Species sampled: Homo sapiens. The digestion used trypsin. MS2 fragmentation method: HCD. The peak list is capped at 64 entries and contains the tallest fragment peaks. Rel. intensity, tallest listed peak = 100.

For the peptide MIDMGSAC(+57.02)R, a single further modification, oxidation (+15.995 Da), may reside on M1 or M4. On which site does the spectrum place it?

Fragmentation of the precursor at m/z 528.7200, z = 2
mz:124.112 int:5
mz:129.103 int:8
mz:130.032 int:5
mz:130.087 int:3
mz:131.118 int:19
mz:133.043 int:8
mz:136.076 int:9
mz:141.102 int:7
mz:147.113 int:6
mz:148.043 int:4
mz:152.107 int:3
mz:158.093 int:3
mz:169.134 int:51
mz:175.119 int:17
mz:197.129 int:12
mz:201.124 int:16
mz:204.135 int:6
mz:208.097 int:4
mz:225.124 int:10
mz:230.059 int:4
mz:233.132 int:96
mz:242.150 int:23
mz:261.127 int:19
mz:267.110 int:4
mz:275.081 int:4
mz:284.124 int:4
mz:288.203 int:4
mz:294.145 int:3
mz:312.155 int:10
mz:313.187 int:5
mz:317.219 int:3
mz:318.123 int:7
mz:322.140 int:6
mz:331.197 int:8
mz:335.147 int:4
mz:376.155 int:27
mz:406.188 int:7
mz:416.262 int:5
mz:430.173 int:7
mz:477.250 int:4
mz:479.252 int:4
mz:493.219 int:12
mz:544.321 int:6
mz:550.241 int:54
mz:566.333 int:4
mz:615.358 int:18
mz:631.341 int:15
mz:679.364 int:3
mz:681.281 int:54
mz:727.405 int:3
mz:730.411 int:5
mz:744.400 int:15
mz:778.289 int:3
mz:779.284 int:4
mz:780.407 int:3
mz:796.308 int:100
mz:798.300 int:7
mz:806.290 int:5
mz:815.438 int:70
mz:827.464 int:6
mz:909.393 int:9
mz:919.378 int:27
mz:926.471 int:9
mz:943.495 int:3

With the modification at M1, the peptide reads M(+15.99)IDMGSAC(+57.02)R. Localization to M1 is in line with b3 at 376.155, y6 at 681.281 and y7 at 796.308; localization to M4 is not.

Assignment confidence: 0.99
What each peak is:
- 133.04: C(cam) immonium
- 158.09: y1-NH3
- 175.12: y1
- 197.13: b2-CH4SO
- 233.13: a2
- 261.13: b2
- 267.11: y5-NH3++
- 312.16: b3-CH4SO
- 318.12: y2-NH3
- 335.15: y2
- 376.16: b3
- 406.19: y3
- 493.22: y4
- 550.24: y5
- 681.28: y6
- 779.28: y7-NH3
- 796.31: y7
- 909.39: y8